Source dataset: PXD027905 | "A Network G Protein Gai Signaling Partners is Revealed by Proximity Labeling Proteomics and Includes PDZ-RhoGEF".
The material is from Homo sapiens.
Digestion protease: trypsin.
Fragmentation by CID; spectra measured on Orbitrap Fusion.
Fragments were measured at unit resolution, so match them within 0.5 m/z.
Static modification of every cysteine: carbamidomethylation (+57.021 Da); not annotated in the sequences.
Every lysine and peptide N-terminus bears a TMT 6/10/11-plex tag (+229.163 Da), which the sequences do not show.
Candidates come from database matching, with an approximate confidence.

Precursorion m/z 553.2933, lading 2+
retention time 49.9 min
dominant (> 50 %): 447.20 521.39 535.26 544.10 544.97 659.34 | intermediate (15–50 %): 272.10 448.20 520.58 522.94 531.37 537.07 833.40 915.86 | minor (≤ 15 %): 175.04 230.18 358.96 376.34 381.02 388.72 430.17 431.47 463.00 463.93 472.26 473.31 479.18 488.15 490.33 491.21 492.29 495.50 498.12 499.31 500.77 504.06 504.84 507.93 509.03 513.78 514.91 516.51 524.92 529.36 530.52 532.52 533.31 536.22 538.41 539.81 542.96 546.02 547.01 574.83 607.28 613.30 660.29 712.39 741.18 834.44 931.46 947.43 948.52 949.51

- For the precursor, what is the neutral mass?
  Applying (m/z − 1.00728) × 2 yields 1104.572 Da.

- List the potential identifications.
  SNLDGTNR
ID confidence: very likely, 85%

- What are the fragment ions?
  175.04 -> y1; 272.10 -> y2-NH3; 430.17 -> y4-NH3; 431.47 -> b2; 447.20 -> y4; 448.20 -> y4 13C; 516.51 -> a3; 659.34 -> b4; 660.29 -> b4 13C; 931.46 -> b7

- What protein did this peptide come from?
  Low-density lipoprotein receptor-related protein 6 (LRP6, O75581), residues 209 to 216.

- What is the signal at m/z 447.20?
  m/z 447.20 is labelled y4, which refers to the last 4 residues (GTNR), charge 1+.